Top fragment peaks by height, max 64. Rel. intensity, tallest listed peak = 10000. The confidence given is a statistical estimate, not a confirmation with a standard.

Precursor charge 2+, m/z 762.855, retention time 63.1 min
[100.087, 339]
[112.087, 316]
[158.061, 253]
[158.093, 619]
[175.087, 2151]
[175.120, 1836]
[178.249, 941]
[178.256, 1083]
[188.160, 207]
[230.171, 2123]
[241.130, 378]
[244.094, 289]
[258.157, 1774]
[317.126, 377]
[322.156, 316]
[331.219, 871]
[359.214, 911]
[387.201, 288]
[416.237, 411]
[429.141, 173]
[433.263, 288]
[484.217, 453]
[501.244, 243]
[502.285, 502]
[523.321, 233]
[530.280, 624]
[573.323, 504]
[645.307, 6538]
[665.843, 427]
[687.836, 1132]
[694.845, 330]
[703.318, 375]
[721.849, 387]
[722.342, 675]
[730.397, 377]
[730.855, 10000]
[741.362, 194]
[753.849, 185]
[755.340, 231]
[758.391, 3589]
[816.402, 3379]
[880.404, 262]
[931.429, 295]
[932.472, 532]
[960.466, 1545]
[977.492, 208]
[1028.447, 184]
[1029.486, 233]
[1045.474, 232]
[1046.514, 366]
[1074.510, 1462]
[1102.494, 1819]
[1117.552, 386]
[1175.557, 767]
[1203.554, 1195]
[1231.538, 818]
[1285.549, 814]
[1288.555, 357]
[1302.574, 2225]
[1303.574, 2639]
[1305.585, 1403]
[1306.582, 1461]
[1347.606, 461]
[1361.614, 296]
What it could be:
  [TMT6plex]-EGNDLW[Oxidation]NEM[Oxidation]R (prob. 90%)
Explained intensity: 66%; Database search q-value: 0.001; Protein match: ATP synthase subunit beta (atpD, B8FZ34); Position in protein: 188-197; Species: Desulfitobacterium hafniense; Order taken from the database: none
Ions assigned:
[100.087, 339] ?
[112.087, 316] immonium R-NH3
[158.061, 253] ?
[158.093, 619] y1-NH3
[175.087, 2151] ?
[175.120, 1836] y1
[178.249, 941] ?
[178.256, 1083] ?
[188.160, 207] ?
[230.171, 2123] cleaved tag
[241.130, 378] ?
[244.094, 289] ?
[258.157, 1774] y2-CH4SO
[317.126, 377] ?
[322.156, 316] y2
[331.219, 871] a1
[359.214, 911] b1
[387.201, 288] y3-CH4SO
[416.237, 411] b2
[429.141, 173] ?
[433.263, 288] ?
[484.217, 453] ?
[501.244, 243] y4-CH4SO
[502.285, 502] a3
[523.321, 233] ?
[530.280, 624] b3
[573.323, 504] ?
[645.307, 6538] b4
[665.843, 427] ?
[687.836, 1132] ?
[694.845, 330] ?
[703.318, 375] y5-CH4SO
[721.849, 387] ?
[722.342, 675] ?
[730.397, 377] a5
[730.855, 10000] precursor-CH4SO²⁺
[741.362, 194] b5-NH3
[753.849, 185] precursor-H2O²⁺
[755.340, 231] ?
[758.391, 3589] b5
[816.402, 3379] y6-CH4SO
[880.404, 262] y6
[931.429, 295] y7-CH4SO
[932.472, 532] a6
[960.466, 1545] b6
[977.492, 208] ?
[1028.447, 184] ?
[1029.486, 233] ?
[1045.474, 232] y8-CH4SO
[1046.514, 366] a7
[1074.510, 1462] b7
[1102.494, 1819] y9-CH4SO
[1117.552, 386] ?
[1175.557, 767] a8
[1203.554, 1195] b8
[1231.538, 818] ?
[1285.549, 814] ?
[1288.555, 357] ?
[1302.574, 2225] ?
[1303.574, 2639] ?
[1305.585, 1403] ?
[1306.582, 1461] ?
[1347.606, 461] ?
[1361.614, 296] ?

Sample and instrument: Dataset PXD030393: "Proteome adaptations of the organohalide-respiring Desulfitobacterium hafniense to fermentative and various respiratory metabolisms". The specimen is from Desulfitobacterium hafniense DCB-2. Conditions of this sample: strain: DCB-2; material: cells; extract: OFF-Gel peptide fraction; fraction: 01. The digesting enzyme was trypsin. Run on Orbitrap Fusion Lumos, fragmented with HCD.